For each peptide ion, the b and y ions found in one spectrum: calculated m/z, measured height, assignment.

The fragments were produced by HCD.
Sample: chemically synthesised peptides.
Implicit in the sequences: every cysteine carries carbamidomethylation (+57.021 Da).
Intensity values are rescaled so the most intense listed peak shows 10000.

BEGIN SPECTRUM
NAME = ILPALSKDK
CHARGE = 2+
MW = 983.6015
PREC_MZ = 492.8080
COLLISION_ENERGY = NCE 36
   Product m/z      intensity            ion
============================================
       147.113           1028             y1
       227.175           1779             b2
       262.140           1431             y2
       331.198            187           y6^2
       379.724           8296           y7^2
       390.235           1177             y3
       436.266            104           y8^2
       477.267           3345             y4
       590.351           5195             y5
       661.388           6304             y6
       758.441          10000             y7
       871.525             96             y8
END SPECTRUM

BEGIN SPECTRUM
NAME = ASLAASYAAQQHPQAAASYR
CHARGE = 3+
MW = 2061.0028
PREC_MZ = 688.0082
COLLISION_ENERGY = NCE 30
   Product m/z      intensity            ion
============================================
       159.076           3213             b2
       175.119           1010             y1
       272.160           8047             b3
       338.182            260             y2
       343.198           3413             b4
       414.235           1284             b5
       425.214            585             y3
       432.222            434           y8^2
       496.251            766             y4
       500.752           1004           y9^2
       564.781            501          y10^2
       567.289            801             y5
       628.810            849          y11^2
       638.326            883             y6
       664.329           4685          y12^2
       664.330           4685             b7
       699.847           7295          y13^2
       766.384            608             y7
       781.379           4561          y14^2
       824.895           8442          y15^2
       860.414           7139          y16^2
       863.437          10000             y8
       895.932           5386          y17^2
       952.474            977          y18^2
      1000.496           2817             y9
      1128.554           1081            y10
      1256.613            574            y11
      1327.650            416            y12
END SPECTRUM

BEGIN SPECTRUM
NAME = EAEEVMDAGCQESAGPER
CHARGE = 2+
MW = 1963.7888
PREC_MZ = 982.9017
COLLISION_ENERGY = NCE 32
   Product m/z      intensity            ion
============================================
       175.119           1129             y1
       201.087           1984             b2
       330.130           1971             b3
       401.214            839             y3
       458.236           3169             y4
       459.172           1727             b4
       558.241           1181             b5
       616.305           2296             y6
       745.348           1300             y7
       873.406           1896             y8
      1033.437           2208             y9
      1090.458           7261            y10
      1161.495           6470            y11
      1276.522           6401            y12
      1407.563          10000            y13
      1506.631           2163            y14
END SPECTRUM

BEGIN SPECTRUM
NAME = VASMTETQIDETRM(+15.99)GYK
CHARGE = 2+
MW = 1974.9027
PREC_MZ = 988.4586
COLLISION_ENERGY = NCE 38
   Product m/z      intensity            ion
============================================
       147.113           1810             y1
       171.113           7124             b2
       258.145          10000             b3
       367.198           1481             y3
       490.233            462             b5
       771.382           1125             y6
       794.370            438          y13^2
       900.424           1724             y7
      1015.451           2527             y8
      1128.535           1906             y9
      1256.594            719            y10
      1357.642            546            y11
END SPECTRUM

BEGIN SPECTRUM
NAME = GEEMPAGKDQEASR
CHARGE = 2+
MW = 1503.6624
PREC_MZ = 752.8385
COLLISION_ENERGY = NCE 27
   Product m/z      intensity            ion
============================================
       175.119            170             y1
       187.071           1804             b2
       262.151            166             y2
       316.114           5479             b3
       333.188            509             y3
       447.154            865             b4
       529.765          10000          y10^2
       590.289           1208             y5
       595.285           4185          y11^2
       615.244            190             b6
       659.806           2715          y12^2
       705.316            933             y6
       833.411            263             y7
       890.433           1462             y8
       915.388            527             b9
       961.470            788             y9
      1058.522           9292            y10
      1189.563            254            y11
END SPECTRUM

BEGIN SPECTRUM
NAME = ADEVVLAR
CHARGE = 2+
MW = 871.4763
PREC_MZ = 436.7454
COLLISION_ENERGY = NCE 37
   Product m/z      intensity            ion
============================================
       175.119           8110             y1
       187.071           6069             b2
       246.156           2346             y2
       316.114           2302             b3
       359.240           4326             y3
       415.182            293             b4
       458.309          10000             y4
       557.377           4807             y5
       686.420           2732             y6
       698.372            210             b7
       801.446           1075             y7
END SPECTRUM

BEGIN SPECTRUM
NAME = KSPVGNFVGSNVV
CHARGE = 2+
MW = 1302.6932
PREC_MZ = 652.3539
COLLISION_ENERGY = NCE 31
   Product m/z      intensity            ion
============================================
       118.086            833             y1
       216.134           1577             b2
       217.155           2462             y2
       365.698            467           b7^2
       415.232            372           b8^2
       443.743            606           b9^2
       487.259            666          b10^2
       544.280           1434          b11^2
       574.320            404             y6
       583.320            844             b6
       593.814           3013          b12^2
       721.388            136             y7
       730.388           3489             b7
       829.457           5493             b8
       886.478           2241             b9
       973.510           2522            b10
      1087.553          10000            b11
      1088.573           5474            y11
      1186.621            748            b12
END SPECTRUM

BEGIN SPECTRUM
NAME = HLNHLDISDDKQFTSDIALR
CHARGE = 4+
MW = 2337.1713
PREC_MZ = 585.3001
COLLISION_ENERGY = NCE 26
   Product m/z      intensity            ion
============================================
       175.119            754             y1
       236.666             73           y4^2
       244.126            385           b6^3
       251.150            765             b2
       251.630           2480           b4^2
       288.203            485             y2
       294.179            997           y5^2
       308.172           3855           b5^2
       359.240           2272             y3
       365.193            524             b3
       365.685          10000           b6^2
       388.219            135           y7^2
       422.227           2372           b7^2
       461.753            294           y8^2
       465.743           1040           b8^2
       472.324           2559             y4
       472.900           1650          b12^3
       502.252           6123             b4
       521.923           1969          b13^3
       523.257           2629           b9^2
       525.783            547           y9^2
       536.946            273          y14^3
       555.606           1174          b14^3
       575.288            112          y15^3
       587.351           2502             y5
       612.983            251          y16^3
       615.336            404             b5
       622.959           1909          b16^3
       644.818           2932          b11^2
       647.344           1913          y11^2
       658.669            160          y17^3
       660.653            114          b17^3
       674.383           5503             y6
       684.332            104          b18^3
       696.683            623          y18^3
       704.857           1071          y12^2
       708.847            726          b12^2
       730.363           1488             b6
       734.378           1151          y19^3
       748.373           5811          y13^2
       775.431           4797             y7
       782.381            270          b13^2
       804.915           3542          y14^2
       843.447            538             b7
       862.429           8135          y15^2
       918.971            571          y16^2
       922.499           4307             y8
       933.935            732          b16^2
       990.477            141          b17^2
      1045.506            139             b9
      1050.558            942             y9
      1160.533            531            b10
END SPECTRUM